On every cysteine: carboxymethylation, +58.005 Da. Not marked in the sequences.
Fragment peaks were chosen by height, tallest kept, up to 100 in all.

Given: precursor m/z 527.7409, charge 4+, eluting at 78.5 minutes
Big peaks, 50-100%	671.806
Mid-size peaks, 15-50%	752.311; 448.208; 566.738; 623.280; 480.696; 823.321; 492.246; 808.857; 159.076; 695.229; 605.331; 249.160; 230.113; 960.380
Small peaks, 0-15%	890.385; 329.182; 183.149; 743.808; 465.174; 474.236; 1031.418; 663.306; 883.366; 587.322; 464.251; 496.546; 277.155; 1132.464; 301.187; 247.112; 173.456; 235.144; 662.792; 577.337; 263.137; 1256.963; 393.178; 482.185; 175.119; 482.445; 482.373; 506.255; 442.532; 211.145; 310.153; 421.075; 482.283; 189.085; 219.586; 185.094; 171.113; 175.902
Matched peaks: 159.076 is b2, 171.113 is internal AV, 175.119 is y1, 183.149 is internal PL-CO, 211.145 is internal PL, 230.113 is b3, 235.144 is internal VY-CO, 249.160 is internal YL-CO, 263.137 is internal VY, 277.155 is internal YL, 301.187 is a4, 310.153 is internal TAH, 329.182 is b4, 448.208 is y11+++, 464.251 is a5, 465.174 is y3, 474.236 is b5-H2O, 480.696 is y7++, 492.246 is b5, 566.738 is y9++, 577.337 is a6, 587.322 is b6-H2O, 605.331 is b6, 623.280 is y10++, 662.792 is y11-H2O++, 671.806 is y11++, 695.229 is y5, 743.808 is y12-NH3++, 752.311 is y12++, 808.857 is y13++, 823.321 is y6, 890.385 is y14++, 960.380 is y7, 1031.418 is y8, 1132.464 is y9
Peptide: TGAVYLCPLTAHKDDCER - 99%
Modifications: only the fixed ones
Molecular formula: C88H138N24O32S2
Mass error: -0.3 ppm
Explained intensity: 85%
Backbone bonds with an ion: 14 of 17
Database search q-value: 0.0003
Taxon: Mus musculus
Observed mass: 2106.934 Da
Stretches of unproven order: T1-G2, C16-E17

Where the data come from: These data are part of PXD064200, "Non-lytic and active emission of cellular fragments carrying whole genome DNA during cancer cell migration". Source organism: Mus musculus. Digestion of the proteins employed trypsin. The data come from Orbitrap Fusion.